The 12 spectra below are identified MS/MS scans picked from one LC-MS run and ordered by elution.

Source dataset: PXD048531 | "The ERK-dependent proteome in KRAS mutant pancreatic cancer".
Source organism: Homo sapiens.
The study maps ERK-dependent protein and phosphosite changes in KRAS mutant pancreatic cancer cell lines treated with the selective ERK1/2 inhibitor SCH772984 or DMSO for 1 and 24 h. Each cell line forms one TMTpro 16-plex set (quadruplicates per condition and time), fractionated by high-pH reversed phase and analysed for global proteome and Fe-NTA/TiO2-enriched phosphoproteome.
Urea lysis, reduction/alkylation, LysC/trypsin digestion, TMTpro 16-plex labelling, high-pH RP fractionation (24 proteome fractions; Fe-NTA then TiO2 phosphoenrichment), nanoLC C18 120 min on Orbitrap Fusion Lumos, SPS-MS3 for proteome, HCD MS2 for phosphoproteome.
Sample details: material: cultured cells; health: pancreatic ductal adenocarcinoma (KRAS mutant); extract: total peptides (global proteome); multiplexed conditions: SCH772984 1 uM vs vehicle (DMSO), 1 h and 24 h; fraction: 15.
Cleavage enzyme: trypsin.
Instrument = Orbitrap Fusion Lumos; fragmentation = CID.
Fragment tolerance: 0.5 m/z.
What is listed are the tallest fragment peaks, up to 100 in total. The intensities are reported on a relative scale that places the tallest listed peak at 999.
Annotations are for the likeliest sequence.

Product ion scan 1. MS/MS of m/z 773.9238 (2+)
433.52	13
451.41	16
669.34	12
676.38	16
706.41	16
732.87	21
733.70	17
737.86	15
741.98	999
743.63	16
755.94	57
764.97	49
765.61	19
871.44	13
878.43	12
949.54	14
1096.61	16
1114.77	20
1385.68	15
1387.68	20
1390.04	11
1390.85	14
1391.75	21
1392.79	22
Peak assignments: y7 1114.77, b6 949.54, parent-H2O++ 764.97
Candidate: (tmtpro)-QNETTAM(ox)K(tmtpro) (confidence 90%)
Molecular formula: C52[13C]14H113N13[15N]4O22S; Monoisotopic mass: 1545.8318 Da; Order taken from the database: N2-A6, M7-K8

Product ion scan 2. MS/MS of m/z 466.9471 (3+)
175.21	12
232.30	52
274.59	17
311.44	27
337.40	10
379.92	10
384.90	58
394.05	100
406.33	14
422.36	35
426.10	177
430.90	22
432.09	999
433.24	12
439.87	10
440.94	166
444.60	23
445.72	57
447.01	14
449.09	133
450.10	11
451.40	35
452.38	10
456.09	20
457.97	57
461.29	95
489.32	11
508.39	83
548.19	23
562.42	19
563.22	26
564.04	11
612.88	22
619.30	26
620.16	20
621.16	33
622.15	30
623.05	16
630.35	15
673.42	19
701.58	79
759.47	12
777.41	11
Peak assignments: y2 548.19, y5++ 445.72, b5++ 426.10
Candidate: (tmtpro)-M(ox)GLTQPK(tmtpro) (confidence 90%)
Molecular formula: C49[13C]14H109N11[15N]4O17S; Monoisotopic mass: 1397.8198 Da; Order taken from the database: M1-G2, L3-Q5, P6-K7

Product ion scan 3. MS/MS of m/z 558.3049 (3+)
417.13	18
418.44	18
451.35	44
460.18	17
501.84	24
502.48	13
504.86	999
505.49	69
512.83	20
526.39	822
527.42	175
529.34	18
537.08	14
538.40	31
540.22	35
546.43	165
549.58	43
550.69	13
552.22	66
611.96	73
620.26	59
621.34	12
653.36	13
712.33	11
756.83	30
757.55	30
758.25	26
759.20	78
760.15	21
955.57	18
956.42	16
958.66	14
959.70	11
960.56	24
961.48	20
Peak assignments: y1 451.35, y2 538.40, b9++ 611.96, b7-H2O++ 501.84
Candidate: (tmtpro)-GLNQDSTDSK(tmtpro) (confidence 90%)
Molecular formula: C57[13C]14H119N15[15N]4O26; Monoisotopic mass: 1671.8925 Da; Order taken from the database: G1-D8

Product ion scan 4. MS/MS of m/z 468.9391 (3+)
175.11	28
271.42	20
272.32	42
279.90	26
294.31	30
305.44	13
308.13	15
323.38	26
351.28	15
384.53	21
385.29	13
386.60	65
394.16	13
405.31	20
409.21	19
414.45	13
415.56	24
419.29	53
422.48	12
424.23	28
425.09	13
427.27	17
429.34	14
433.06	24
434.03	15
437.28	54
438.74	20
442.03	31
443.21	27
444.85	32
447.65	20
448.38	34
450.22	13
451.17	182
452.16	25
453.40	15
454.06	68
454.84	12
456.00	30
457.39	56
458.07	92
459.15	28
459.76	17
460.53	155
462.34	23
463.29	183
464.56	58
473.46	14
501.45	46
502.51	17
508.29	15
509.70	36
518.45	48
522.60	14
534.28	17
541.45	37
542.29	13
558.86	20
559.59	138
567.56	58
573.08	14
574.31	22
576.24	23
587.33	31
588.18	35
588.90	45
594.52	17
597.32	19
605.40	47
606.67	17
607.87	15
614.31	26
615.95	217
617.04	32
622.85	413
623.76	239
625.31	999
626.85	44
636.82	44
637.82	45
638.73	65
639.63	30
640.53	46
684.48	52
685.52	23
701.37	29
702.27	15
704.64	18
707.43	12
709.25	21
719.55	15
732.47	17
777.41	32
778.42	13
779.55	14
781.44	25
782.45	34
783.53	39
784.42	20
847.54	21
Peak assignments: y1 175.11, y2 272.32, y4 614.31, y5 701.37, b1 419.29, b2 518.45, b3 605.40, b8++ 615.95, parent-H2O+++ 463.29, y5 iso1 702.27
Candidate: (tmtpro)-NVSVSWRPR (confidence 95%)
Molecular formula: C56[13C]7H102N18[15N]2O16; Monoisotopic mass: 1403.7958 Da; Order taken from the database: W6-R7

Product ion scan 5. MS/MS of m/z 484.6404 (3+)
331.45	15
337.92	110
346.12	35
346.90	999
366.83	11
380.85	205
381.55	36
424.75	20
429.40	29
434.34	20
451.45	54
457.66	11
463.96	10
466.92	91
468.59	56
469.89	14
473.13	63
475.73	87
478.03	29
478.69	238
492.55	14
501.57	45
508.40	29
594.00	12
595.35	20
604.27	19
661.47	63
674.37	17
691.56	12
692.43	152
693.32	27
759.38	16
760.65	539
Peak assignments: y1 451.45, y2 508.40, y3 595.35, y4 692.43, y4++ 346.90, y6++ 424.75, b4 661.47, b5 760.65, b5++ 380.85, b6++ 429.40, b7++ 473.13, b8++ 501.57, y1-NH3 434.34, y4-H2O++ 337.92, parent-H2O+++ 478.69, y4 iso1 693.32
Candidate: (tmtpro)-TVVGVPSGK(tmtpro) (confidence 99%)
Molecular formula: C53[13C]14H116N12[15N]4O18; Monoisotopic mass: 1450.9005 Da; Order taken from the database: T1-V3

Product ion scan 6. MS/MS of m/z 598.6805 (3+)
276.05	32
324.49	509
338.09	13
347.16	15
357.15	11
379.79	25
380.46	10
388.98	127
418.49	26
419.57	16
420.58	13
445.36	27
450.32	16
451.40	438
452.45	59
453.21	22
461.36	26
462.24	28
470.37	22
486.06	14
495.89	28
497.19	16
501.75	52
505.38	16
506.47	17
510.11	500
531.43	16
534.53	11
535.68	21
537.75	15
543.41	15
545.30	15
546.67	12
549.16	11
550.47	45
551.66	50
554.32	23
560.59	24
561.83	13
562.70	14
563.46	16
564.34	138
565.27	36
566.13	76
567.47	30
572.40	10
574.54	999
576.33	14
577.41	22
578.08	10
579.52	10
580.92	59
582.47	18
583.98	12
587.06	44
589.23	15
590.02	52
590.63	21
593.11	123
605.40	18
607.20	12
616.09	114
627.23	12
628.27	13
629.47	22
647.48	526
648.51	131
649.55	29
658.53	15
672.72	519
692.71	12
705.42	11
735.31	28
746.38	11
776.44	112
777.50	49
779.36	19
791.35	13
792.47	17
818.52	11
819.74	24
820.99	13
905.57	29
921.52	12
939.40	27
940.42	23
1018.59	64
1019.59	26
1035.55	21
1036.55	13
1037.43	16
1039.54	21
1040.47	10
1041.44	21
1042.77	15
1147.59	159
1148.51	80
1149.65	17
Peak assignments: y1 451.40, y2 550.47, y3 647.48, y3++ 324.49, y4 776.44, y4++ 388.98, y5++ 445.36, b6 905.57, b7 1018.59, b7++ 510.11, b8 1147.59, b8++ 574.54, b10++ 672.72, y3-H2O 629.47, a3 577.41, parent-H2O+++ 593.11, y1 iso1 452.45, y3 iso1 648.51, y4 iso1 777.50, b7 iso1 1019.59, b8 iso1 1148.51
Candidate: (tmtpro)-NSVGENIEPVK(tmtpro) (confidence 99%)
Molecular formula: C66[13C]14H134N16[15N]4O25; Monoisotopic mass: 1793.0180 Da; Order taken from the database: N1-N6

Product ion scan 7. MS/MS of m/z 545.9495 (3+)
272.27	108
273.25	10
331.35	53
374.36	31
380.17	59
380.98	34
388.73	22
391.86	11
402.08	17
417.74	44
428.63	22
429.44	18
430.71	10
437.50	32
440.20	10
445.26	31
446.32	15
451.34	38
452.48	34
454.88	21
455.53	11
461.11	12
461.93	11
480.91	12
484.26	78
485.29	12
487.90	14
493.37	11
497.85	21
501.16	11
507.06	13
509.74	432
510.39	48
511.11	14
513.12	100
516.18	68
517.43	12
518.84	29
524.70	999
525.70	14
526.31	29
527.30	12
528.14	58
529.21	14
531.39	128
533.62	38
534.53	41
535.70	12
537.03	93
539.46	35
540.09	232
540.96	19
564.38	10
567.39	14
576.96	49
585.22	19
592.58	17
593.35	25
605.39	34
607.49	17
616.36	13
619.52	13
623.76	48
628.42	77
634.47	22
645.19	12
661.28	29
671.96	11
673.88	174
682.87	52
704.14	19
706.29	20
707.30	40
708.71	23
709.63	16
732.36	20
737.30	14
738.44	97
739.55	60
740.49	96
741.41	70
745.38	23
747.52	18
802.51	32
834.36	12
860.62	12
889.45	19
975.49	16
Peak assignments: y2 272.27, y4 484.26, y6 745.38, y7 802.51, y8++ 445.26, b3 634.47, b7++ 526.31, b8++ 576.96, b10++ 682.87, b10-H2O++ 673.88, parent-H2O+++ 540.09, y4 iso1 485.29
Candidate: (tmtpro)-ISELSGC(cam)TPDPR (confidence 90%)
Molecular formula: C62[13C]7H115N17[15N]2O24S; Monoisotopic mass: 1634.8259 Da; Order taken from the database: I1-E3, P9-D10, P11-R12

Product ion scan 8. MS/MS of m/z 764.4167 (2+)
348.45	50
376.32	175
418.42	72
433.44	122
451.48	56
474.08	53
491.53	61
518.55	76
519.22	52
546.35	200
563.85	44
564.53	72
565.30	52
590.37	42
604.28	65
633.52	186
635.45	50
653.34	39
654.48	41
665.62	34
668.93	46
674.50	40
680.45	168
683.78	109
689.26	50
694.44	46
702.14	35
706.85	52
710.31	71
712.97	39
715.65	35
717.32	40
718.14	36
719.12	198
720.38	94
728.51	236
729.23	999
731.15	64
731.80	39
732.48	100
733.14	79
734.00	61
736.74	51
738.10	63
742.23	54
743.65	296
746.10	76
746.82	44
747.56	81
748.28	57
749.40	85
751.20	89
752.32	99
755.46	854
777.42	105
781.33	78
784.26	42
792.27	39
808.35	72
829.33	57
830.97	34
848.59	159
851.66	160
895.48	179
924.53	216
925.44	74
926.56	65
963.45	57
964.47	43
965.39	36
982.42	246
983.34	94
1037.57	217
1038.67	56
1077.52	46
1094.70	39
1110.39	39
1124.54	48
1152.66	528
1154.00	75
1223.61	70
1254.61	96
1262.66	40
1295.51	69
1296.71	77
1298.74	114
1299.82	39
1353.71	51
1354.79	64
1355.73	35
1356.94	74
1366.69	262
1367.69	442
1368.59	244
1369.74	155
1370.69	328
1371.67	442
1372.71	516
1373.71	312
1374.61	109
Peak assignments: y5 604.28, y8 895.48, y9 982.42, y11 1152.66, b1 376.32, b2 433.44, b3 546.35, b4 633.52, b5 720.38, b6 777.42, b7 924.53, b8 1037.57, b9 1094.70, b10 1254.61, b11 1353.71, parent-H2O++ 755.46, b7 iso1 925.44, y9 iso1 983.34, b8 iso1 1038.67
Candidate: (tmtpro)-AGLSSGFIGC(cam)VR (confidence 99%)
Molecular formula: C60[13C]7H111N17[15N]2O19S; Monoisotopic mass: 1526.8200 Da; Order taken from the database: none

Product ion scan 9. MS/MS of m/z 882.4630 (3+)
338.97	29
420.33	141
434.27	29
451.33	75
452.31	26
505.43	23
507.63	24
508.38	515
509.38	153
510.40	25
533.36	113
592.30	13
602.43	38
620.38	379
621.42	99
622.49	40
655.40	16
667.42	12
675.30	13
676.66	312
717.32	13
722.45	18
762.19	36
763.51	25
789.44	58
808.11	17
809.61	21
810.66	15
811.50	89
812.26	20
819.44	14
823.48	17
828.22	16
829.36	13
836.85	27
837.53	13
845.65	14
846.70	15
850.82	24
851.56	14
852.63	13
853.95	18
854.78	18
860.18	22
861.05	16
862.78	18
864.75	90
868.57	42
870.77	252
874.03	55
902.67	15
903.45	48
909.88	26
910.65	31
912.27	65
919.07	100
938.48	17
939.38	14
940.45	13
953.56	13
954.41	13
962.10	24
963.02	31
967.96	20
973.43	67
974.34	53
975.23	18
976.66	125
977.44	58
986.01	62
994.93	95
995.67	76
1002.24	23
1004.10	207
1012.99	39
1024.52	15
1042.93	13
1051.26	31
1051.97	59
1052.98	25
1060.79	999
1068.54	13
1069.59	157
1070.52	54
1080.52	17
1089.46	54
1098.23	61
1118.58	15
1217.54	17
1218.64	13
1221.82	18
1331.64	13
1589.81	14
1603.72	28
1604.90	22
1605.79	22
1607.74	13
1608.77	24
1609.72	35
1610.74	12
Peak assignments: y1 451.33, y3 676.66, y3++ 338.97, y5 910.65, b6 1069.59, b10++ 762.19, b11++ 811.50, b12++ 868.57, b16++ 1098.23, y1-NH3 434.27, b14-H2O++ 976.66, y1 iso1 452.31, b6 iso1 1070.52
Candidate: (tmtpro)-YQESQEPLNEVNSFPQK(tmtpro) (confidence 90%)
Molecular formula: C105[13C]14H183N25[15N]4O38; Monoisotopic mass: 2644.3630 Da; Order taken from the database: Y1-E6, P7-E10, S13-F14, P15-Q16

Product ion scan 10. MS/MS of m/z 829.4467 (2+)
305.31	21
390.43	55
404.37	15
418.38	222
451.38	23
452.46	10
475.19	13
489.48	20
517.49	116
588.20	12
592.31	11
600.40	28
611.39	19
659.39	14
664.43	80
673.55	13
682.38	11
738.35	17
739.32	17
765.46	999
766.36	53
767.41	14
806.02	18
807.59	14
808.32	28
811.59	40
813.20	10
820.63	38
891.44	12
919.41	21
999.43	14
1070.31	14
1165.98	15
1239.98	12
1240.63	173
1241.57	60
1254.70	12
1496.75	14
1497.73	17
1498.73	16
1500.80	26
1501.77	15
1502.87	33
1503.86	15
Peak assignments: y11 1240.63, b1 418.38, a1 390.43, parent-H2O++ 820.63, y11 iso1 1241.57
Candidate: (tmtpro)-LPSAAFFSETQR (confidence 90%)
Molecular formula: C69[13C]7H117N17[15N]2O22; Monoisotopic mass: 1656.8796 Da; Order taken from the database: P2-R12

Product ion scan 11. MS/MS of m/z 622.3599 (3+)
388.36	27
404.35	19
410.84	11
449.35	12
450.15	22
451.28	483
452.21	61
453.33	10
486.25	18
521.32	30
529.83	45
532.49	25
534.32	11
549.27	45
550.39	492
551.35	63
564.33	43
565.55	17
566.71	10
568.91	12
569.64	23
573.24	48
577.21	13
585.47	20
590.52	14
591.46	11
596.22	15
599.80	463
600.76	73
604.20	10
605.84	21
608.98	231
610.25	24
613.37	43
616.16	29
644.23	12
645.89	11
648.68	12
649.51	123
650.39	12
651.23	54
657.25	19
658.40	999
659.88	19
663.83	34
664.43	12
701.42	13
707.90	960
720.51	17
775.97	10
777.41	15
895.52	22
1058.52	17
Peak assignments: y1 451.28, y2 550.39, y3 649.51, b5 895.52, b6++ 529.83, b7++ 573.24, b8++ 608.98, b9++ 658.40, b7-H2O++ 564.33, b8-H2O++ 599.80, y2 iso1 551.35, y3 iso1 650.39
Candidate: (tmtpro)-FTQDVYSAVVK(tmtpro) (confidence 99%)
Molecular formula: C74[13C]14H139N15[15N]4O24; Monoisotopic mass: 1864.0591 Da; Order taken from the database: F1-V5

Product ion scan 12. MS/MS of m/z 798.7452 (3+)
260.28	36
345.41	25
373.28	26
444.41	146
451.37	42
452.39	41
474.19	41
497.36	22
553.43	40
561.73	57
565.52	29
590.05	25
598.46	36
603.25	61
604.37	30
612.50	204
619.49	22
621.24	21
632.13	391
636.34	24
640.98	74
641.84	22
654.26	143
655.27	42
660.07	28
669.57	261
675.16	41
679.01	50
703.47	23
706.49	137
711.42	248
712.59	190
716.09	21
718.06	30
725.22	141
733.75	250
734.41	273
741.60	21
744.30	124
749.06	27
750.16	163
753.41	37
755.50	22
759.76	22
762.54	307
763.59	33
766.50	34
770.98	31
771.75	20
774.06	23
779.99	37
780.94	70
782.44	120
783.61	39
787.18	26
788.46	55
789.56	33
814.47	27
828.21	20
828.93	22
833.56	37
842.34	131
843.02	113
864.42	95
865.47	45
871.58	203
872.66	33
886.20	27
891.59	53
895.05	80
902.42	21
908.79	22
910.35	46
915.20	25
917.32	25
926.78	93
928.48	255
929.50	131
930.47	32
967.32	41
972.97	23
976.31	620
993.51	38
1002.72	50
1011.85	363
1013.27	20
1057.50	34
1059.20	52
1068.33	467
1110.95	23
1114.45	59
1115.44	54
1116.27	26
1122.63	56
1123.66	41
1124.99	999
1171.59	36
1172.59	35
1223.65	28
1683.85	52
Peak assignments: y2 260.28, y3 373.28, y4 444.41, y7 711.42, y8 871.58, y9 928.48, y10 1057.50, y11 1114.45, y12 1171.59, b2 553.43, b3 654.26, b5 864.42, b6 993.51, b7 1122.63, b8 1223.65, b8++ 612.50, b10++ 669.57, b11++ 733.75, b12++ 762.54, b13 1683.85, b13++ 842.34, b15++ 926.78, b16++ 976.31, b17++ 1011.85, b18++ 1068.33, b19++ 1124.99, b3-H2O 636.34, b3 iso1 655.27, b5 iso1 865.47, y8 iso1 872.66, y9 iso1 929.50, b7 iso1 1123.66
Candidate: (tmtpro)-FTTPIEETGGEGC(cam)PAVALIQ (confidence 90%)
Molecular formula: C99[13C]7H169N23[15N]2O35S; Monoisotopic mass: 2393.2109 Da; Order taken from the database: F1-T2, P4-I5, P14-A15